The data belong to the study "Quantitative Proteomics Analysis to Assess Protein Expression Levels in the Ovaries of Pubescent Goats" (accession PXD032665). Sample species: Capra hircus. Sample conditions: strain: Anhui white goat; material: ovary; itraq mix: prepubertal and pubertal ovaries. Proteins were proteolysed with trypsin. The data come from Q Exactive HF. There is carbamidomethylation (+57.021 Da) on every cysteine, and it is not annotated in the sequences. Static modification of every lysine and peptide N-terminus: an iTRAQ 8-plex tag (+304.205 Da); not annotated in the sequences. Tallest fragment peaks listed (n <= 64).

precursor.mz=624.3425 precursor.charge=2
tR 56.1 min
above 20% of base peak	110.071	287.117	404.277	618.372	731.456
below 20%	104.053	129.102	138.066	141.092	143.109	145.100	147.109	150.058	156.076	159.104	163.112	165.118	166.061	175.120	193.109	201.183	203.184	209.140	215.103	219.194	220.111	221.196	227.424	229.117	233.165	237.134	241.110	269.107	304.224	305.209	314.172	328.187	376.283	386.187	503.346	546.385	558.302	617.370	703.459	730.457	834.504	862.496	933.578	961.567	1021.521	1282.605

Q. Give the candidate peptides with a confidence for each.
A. VVDLMVHM
Confidence: 99%

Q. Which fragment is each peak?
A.
104.053: immonium M
110.071: immonium H
150.058: y1
209.140: internal VH-CO
215.103: internal VD
229.117: internal DL
237.134: internal VH
269.107: y2-H2O
287.117: y2
305.209: cleaved tag
328.187: internal VDL
376.283: a1
386.187: y3
404.277: b1
503.346: b2
618.372: b3
703.459: a4
731.456: b4
834.504: a5
862.496: b5
961.567: b6

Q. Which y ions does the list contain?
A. y1, y2 and y3.

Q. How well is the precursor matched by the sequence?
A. Calculated m/z: 624.3433; error: -1.3 ppm.

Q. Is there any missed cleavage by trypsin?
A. No site was missed.